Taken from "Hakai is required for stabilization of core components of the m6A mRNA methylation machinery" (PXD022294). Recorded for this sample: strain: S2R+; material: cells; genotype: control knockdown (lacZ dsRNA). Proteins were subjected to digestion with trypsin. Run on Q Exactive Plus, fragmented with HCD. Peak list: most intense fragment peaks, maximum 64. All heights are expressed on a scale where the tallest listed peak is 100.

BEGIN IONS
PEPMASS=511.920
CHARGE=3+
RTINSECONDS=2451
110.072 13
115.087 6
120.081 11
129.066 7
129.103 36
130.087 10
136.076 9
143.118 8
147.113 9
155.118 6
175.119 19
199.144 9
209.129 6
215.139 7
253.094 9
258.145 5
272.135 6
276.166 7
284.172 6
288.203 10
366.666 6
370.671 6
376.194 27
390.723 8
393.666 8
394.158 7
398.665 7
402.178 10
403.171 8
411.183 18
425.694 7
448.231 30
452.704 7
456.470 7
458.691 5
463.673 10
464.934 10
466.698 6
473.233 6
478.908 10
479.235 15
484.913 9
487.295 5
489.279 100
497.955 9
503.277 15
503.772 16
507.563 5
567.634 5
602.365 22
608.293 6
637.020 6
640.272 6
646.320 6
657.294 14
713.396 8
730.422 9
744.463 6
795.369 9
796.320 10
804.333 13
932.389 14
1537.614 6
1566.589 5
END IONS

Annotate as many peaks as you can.
y1 (175.12) | y2-NH3 (272.14) | y3 (376.19) | b6-H2O++ (393.67) | b6-NH3++ (394.16) | b7++ (466.70) | y4 (489.28) | y5 (602.37) | b5-NH3 (640.27) | b5 (657.29) | y6-NH3 (713.40) | y6 (730.42) | b6 (804.33) | b7 (932.39)

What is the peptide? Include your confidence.
QRQEDM[Oxidation]QIISNR
Est. probability: 99%

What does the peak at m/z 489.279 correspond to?
m/z 489.279 corresponds to y4, i.e. the last 4 residues (ISNR), charge 1+.